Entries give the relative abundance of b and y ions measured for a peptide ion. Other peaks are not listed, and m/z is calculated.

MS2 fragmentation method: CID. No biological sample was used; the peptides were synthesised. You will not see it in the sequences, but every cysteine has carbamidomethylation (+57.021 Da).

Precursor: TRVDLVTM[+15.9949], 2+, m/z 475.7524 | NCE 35
```text
[166.0532, 16] y1
[258.1561, 3] b2
[267.1009, 66] y2
[357.2245, 3] b3
[366.1693, 13] y3
[393.2294, 1] b7²⁺
[425.2286, 11] y7²⁺
[585.3355, 17] b5
[594.2803, 2] y5
[684.4039, 100] b6
[693.3488, 4] y6
[785.4516, 35] b7
[849.4499, 2] y7
```

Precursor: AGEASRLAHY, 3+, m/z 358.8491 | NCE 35
```text
[129.0659, 7] b2
[182.0812, 1] y1
[258.1085, 2] b3
[319.1401, 1] y2
[329.1456, 1] b4
[373.7008, 4] y6²⁺
[409.2194, 22] y7²⁺
[447.2330, 3] b9²⁺
[473.7407, 51] y8²⁺
[502.2514, 100] y9²⁺
```

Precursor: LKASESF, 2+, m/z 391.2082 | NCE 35
```text
[166.0863, 88] y1
[242.1863, 72] b2
[253.1183, 50] y2
[265.1526, 1] b5²⁺
[308.6687, 6] b6²⁺
[313.2234, 8] b3
[382.1609, 100] y3
[400.2554, 10] b4
[469.1929, 6] y4
[529.2980, 40] b5
[540.2300, 100] y5
[616.3301, 99] b6
[668.3250, 23] y6
```

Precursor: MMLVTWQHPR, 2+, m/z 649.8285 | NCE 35
```text
[263.0883, 14] b2
[272.1717, 26] y2
[362.1879, 5] y5²⁺
[376.1723, 35] b3
[409.2306, 29] y3
[412.7117, 10] y6²⁺
[462.2459, 10] y7²⁺
[475.2407, 19] b4
[514.2462, 6] b8²⁺
[518.7880, 12] y8²⁺
[537.2892, 31] y4
[562.7726, 6] b9²⁺
[576.2884, 14] b5
[584.3082, 17] y9²⁺
[723.3685, 31] y5
[762.3677, 9] b6
[824.4162, 100] y6
[890.4263, 9] b7
[923.4846, 29] y7
[1027.4852, 31] b8
[1036.5687, 21] y8
[1124.5380, 14] b9
[1167.6091, 3] y9
```

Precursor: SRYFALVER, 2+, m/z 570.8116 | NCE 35
```text
[175.1190, 33] y1
[244.1404, 18] b2
[304.1616, 7] y2
[367.7134, 5] y6²⁺
[369.7003, 1] b6²⁺
[403.2299, 15] y3
[407.2037, 4] b3
[516.3140, 26] y4
[527.2957, 9] y8²⁺
[554.2722, 9] b4
[587.3511, 38] y5
[625.3093, 15] b5
[734.4196, 52] y6
[738.3933, 44] b6
[837.4617, 52] b7
[897.4828, 100] y7
[966.5043, 100] b8
```

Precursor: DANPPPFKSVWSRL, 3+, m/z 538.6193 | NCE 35
```text
[187.0713, 4] b2
[281.1608, 1] y4²⁺
[301.1143, 9] b3
[375.2350, 3] y3
[398.1670, 3] b4
[434.2216, 1] b8²⁺
[495.2198, 4] b5
[511.7927, 8] y8²⁺
[527.2719, 21] b10²⁺
[560.3191, 1] y9²⁺
[561.3143, 21] y4
[608.8455, 21] y10²⁺
[620.3115, 1] b11²⁺
[657.3719, 100] y11²⁺
[660.3828, 1] y5
[714.3933, 32] y12²⁺
[741.8781, 4] b13²⁺
[747.4148, 1] y6
```

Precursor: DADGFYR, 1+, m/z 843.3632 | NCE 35
```text
[338.1823, 1] y2
[506.1881, 1] b5
[542.2722, 100] y4
[657.2991, 3] y5
[728.3362, 53] y6
```

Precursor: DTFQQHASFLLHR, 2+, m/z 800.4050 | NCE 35
```text
[312.1779, 10] y2
[364.1503, 2] b3
[425.2619, 15] y3
[490.7749, 1] y8²⁺
[492.2089, 5] b4
[538.3460, 14] y4
[554.8041, 3] y9²⁺
[618.8334, 7] y10²⁺
[620.2675, 6] b5
[685.4144, 14] y5
[692.3677, 36] y11²⁺
[713.3491, 6] b12²⁺
[742.8915, 100] y12²⁺
[757.3264, 17] b6
[772.4464, 44] y6
[828.3635, 20] b7
[843.4835, 46] y7
[915.3955, 6] b8
[980.5425, 56] y8
[1062.4640, 8] b9
[1108.6011, 20] y9
[1175.5480, 13] b10
[1236.6597, 4] y10
[1288.6321, 11] b11
[1425.6909, 14] b12
```